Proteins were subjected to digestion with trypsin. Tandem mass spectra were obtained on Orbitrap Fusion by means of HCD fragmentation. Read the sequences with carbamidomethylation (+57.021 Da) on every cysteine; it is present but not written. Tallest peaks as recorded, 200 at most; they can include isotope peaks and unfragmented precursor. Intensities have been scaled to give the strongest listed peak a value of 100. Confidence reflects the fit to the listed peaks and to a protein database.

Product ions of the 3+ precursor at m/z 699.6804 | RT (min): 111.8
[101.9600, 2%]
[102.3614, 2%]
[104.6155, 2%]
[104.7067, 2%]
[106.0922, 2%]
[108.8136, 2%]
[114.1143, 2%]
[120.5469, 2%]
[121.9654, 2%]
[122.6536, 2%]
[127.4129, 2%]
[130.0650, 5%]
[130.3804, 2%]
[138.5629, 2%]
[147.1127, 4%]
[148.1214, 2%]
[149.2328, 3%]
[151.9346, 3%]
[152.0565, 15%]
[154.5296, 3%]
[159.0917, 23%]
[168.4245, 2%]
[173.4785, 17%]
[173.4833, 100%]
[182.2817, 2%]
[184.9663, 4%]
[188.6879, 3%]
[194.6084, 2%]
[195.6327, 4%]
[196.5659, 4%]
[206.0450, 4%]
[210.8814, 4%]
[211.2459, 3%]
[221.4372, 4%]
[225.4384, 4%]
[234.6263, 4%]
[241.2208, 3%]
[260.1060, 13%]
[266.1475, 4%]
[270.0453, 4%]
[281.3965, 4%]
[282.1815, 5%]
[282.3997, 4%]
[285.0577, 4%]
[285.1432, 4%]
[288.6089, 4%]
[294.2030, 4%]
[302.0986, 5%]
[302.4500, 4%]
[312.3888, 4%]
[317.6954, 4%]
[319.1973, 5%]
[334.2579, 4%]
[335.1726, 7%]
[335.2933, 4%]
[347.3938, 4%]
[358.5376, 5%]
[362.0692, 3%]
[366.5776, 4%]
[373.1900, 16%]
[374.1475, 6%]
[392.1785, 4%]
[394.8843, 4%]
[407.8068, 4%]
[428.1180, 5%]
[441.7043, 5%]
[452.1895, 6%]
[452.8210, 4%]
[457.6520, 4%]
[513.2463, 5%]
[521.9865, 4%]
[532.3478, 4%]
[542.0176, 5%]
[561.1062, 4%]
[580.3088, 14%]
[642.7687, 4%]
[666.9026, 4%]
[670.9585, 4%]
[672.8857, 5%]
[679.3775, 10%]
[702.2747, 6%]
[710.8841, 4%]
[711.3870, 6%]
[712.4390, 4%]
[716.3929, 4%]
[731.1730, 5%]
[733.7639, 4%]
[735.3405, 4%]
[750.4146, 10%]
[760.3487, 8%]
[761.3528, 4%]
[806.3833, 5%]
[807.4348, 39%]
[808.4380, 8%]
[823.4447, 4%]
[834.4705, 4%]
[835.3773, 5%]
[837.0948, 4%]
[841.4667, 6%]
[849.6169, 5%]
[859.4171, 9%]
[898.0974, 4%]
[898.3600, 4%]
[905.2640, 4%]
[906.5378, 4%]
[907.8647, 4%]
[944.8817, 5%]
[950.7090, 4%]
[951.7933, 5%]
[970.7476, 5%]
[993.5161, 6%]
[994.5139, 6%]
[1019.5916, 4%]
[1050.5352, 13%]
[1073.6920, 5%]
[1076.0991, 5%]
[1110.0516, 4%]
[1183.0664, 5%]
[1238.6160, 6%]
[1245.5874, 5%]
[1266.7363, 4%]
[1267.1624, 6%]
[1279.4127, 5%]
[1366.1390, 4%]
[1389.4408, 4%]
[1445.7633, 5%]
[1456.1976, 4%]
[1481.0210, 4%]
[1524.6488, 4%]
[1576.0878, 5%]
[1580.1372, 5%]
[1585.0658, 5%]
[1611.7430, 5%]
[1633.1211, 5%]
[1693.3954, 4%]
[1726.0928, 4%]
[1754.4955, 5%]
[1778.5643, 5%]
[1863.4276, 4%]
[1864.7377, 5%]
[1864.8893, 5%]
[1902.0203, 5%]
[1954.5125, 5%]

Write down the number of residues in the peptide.
20 amino acid residues.

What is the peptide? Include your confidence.
VCLLGCGVSTGWGAVFNTAK
Estimated confidence: 99%
Other possibilities: nothing close

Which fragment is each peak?
807.4348 is y8, 159.0917 is imm(W), 373.1900 is b3, 580.3088 is y5, 260.1060 is b2, 1050.5352 is y10, 750.4146 is y7, 679.3775 is y6, 859.4171 is b8, 808.4380 is y8 13C, 760.3487 is b7, 374.1475 is internal GCGV, 994.5139 is y9 13C, 993.5161 is y9, 1238.6160 is y12, 319.1973 is y3, 806.3833 is y16++, 761.3528 is b7 13C, 147.1127 is y1

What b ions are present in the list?
b2, b3, b7 and b8.

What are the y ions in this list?
y1, y3, y5, y6, y7, y8, y9, y10, y12 and y16.